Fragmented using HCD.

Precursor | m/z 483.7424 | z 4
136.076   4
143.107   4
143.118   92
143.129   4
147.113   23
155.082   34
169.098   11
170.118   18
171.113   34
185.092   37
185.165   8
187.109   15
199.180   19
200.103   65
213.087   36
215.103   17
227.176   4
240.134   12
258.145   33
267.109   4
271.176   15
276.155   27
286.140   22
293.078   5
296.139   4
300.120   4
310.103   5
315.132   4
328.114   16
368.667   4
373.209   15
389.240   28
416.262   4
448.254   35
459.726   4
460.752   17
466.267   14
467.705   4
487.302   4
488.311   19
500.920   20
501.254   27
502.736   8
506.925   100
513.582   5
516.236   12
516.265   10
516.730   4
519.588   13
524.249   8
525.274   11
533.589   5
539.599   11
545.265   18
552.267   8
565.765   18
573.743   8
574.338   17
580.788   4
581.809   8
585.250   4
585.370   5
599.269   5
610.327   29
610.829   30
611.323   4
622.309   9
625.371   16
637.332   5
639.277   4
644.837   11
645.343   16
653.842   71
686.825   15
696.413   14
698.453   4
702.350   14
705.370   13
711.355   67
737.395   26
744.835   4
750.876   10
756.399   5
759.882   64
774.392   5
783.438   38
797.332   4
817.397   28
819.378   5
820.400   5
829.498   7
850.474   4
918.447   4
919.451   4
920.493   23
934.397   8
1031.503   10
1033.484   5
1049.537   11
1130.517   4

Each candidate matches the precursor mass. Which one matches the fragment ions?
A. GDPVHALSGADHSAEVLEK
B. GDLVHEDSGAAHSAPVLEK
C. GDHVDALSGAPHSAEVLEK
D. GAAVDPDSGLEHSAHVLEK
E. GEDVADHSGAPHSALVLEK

Option D, GAAVDPDSGLEHSAHVLEK.

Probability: 0.99
Fragment assignments: int. AV-28 = 143.118 | y1 = 147.113 | int. AV = 171.113 | int. DP-28 = 185.092 | int. VD-28 = 187.109 | b3 = 200.103 | int. DP = 213.087 | int. VD = 215.103 | y2-18 = 258.145 | int. EH = 267.109 | y2 = 276.155 | int. AVD = 286.140 | int. PDS = 300.120 | int. DPD = 328.114 | y3 = 389.240 | y8(2+) = 460.752 | y4 = 488.311 | y14(3+) = 506.925 | y9-18(2+) = 516.265 | y9(2+) = 525.274 | y15(3+) = 545.265 | y10(2+) = 581.809 | int. PDSGLE = 599.269 | y11(2+) = 610.327 | y11(2+) isotope = 610.829 | y5 = 625.371 | y12-18(2+) = 644.837 | y12-18(2+) isotope = 645.343 | y12(2+) = 653.842 | y6 = 696.413 | y13-18(2+) = 702.350 | y13(2+) = 711.355 | y14-18(2+) = 750.876 | y14(2+) = 759.882 | y7 = 783.438 | y15(2+) = 817.397 | y8 = 920.493 | y9 = 1049.537